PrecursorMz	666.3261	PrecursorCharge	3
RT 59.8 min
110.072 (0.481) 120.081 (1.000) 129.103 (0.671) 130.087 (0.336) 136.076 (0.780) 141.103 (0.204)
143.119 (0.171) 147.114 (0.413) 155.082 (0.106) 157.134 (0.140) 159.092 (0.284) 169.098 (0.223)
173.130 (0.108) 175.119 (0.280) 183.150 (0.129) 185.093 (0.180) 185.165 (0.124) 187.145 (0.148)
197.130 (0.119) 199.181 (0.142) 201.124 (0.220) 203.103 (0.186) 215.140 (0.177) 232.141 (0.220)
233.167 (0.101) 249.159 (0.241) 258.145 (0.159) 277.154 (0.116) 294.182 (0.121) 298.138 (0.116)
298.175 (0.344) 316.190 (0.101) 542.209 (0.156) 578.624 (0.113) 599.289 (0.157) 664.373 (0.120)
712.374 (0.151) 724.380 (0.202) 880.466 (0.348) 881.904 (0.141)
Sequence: TTILPAEEDM(+15.99)PAIMSSFK
Estimated confidence: 0.90
PTMs: oxidation on M10; Calculated monoisotopic mass: 1995.9533 Da; Share of listed intensity explained: 45%
Peak labels: 147.114 [y1+] | 294.182 [y2+] | 599.289 [y5+] | 712.374 [y6+] | 880.466 [y8+] | 203.103 [b2+] | 316.190 [b3+] | 129.103 [y1-H2O+] | 130.087 [y1-NH3+] | 277.154 [y2-NH3+] | 185.093 [b2-H2O+] | 298.175 [b3-H2O+] | 542.209 [internal PAEED] | 120.081 [immonium F]

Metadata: Digested with trypsin. Ions fragmented via HCD.